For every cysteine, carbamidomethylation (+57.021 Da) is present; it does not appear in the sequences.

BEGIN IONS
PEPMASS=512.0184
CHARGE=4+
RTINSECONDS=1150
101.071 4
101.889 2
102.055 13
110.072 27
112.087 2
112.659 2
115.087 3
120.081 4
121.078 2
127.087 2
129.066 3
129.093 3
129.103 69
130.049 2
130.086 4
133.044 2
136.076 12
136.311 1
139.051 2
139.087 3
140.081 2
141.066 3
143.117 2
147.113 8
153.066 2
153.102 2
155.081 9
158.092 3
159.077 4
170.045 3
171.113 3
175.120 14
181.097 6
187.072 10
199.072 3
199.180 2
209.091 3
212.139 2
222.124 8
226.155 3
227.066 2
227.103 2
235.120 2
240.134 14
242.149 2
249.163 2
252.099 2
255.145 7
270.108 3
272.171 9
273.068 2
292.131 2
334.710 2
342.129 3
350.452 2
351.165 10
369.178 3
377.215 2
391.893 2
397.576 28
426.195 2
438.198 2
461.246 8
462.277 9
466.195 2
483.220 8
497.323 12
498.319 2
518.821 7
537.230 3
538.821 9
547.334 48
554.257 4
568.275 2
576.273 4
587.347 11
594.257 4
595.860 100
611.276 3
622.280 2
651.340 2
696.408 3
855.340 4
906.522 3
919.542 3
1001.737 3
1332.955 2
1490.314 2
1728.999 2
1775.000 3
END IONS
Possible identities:
  [Gln->pyro-Glu]-QKENAGEDPGLARQAPKPR, firm
Modified residues: cyclisation to pyroglutamate on the N-terminus; Mass error: -0.2 ppm; Matched intensity: 63%; Bonds covered: 13 of 18; Taxon: Homo sapiens
Peak identities:
595.860 y11²⁺
547.334 y10²⁺
397.576 y11³⁺
175.120 y1
240.134 b2
102.055 imm. E
497.323 y4
587.347 y11-NH3²⁺
351.165 b3-H2O
187.072 internal GE
462.277 y8²⁺
272.171 y2
155.081 internal PG
538.821 y10-NH3²⁺
483.220 b4
222.124 b2-H2O
255.145 y2-NH3
518.821 y9²⁺
159.077 internal GE-CO
554.257 b5
855.340 b8
101.071 imm. Q
594.257 b6-NH3
369.178 b3
696.408 y6
226.155 internal PK
906.522 y8-NH3
158.092 y1-NH3
171.113 internal GL
270.108 internal DPG
129.066 internal AG
342.129 internal EDP
537.230 b5-NH3
611.276 b6
249.163 y4²⁺
127.087 internal PG-CO
112.087 imm. R-NH3
466.195 b4-NH3
242.149 internal GLA
212.139 a2
143.117 internal GL-CO

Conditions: organism=Homo sapiens. Experimental condition: material: peripheral blood mononuclear cells; treatment: inflammatory stimulation; extract: cytoplasmic protein fraction; method: Q Exactive, shotgun LC-MS/MS. Note that fragmentation was by HCD.